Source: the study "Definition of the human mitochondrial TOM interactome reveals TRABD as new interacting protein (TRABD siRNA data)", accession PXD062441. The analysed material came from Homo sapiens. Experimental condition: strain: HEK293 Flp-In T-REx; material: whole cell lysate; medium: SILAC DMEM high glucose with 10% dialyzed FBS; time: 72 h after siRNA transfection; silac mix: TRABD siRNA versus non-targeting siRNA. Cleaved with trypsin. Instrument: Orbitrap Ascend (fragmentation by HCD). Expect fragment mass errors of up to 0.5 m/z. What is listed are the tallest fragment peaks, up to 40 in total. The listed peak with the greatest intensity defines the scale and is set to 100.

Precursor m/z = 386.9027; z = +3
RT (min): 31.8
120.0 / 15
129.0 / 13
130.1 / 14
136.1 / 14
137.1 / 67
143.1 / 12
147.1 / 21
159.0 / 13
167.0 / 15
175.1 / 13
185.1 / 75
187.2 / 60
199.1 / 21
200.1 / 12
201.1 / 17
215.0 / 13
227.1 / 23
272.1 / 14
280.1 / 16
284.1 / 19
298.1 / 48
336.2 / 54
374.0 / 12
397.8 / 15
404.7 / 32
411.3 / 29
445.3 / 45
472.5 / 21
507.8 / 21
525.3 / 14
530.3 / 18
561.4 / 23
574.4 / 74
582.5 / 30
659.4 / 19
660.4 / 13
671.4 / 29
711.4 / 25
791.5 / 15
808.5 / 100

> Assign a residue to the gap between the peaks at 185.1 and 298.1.
The gap comes to 113.0. The residue that fits is leucine or isoleucine (L/I), residue mass 113.1.

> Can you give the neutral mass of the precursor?
Result 1157.686 Da; calc: (m/z − 1.00728) × 3.

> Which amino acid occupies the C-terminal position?
Arginine, i.e. R.

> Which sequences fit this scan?
VDK[+8.0142]LPSNVLR[+10.0083]
Match confidence: 99%
Also possible: nothing close

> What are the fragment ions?
- 185.1: y1 +R[+10.0083]
- 298.1: y2 +L
- 808.5: y7
- 404.7: y7 2+
- 530.3: y9 2+ +DK[+8.0142]
- 215.0: b2 +VD
- 561.4: b5 +K[+8.0142]LP
- 187.2: a2

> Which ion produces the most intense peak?
Peak at m/z 808.5, assigned y7: the last 7 residues (LPSNVLR), charge 1+.

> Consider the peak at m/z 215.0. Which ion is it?
m/z 215.0, ion b2, the first 2 residues (VD), charge 1+.

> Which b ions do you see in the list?
b2 and b5.

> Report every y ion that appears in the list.
y1, y2, y7 and y9.